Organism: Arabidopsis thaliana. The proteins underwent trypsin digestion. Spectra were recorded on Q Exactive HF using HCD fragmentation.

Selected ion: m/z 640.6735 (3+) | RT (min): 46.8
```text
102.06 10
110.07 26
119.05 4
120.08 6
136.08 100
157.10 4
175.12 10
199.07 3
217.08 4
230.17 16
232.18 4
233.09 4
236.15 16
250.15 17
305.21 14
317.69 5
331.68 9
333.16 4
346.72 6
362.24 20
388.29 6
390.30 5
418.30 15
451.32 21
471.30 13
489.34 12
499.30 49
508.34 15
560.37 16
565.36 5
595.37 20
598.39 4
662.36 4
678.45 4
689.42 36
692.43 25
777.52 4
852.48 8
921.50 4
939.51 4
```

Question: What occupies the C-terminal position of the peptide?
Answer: Lysine [K].

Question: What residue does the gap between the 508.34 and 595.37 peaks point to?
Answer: A residue mass of 87.03, that of serine (S), matches the observed gap of 87.03.

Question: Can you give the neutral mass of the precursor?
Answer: 1918.999 Da, the result of (m/z minus 1.00728) times 3.

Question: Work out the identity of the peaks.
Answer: {"451.32": "y1", "508.34": "y2", "595.37": "y3", "692.43": "y4", "346.72": "y4(2+)", "418.30": "b1", "489.34": "b2", "560.37": "b3", "689.42": "b4", "852.48": "b5", "939.51": "b6", "921.50": "b6-H2O", "390.30": "a1", "199.07": "internal-SE-H2O", "217.08": "internal-SE", "102.06": "imm. E", "136.08": "imm. Y", "305.21": "whole tag"}

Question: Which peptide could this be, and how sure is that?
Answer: [+304.2071]-IAAEYSEC[+57.0215]PSGK[+304.2071]
Est. probability: 99%
Lower-ranked matches: -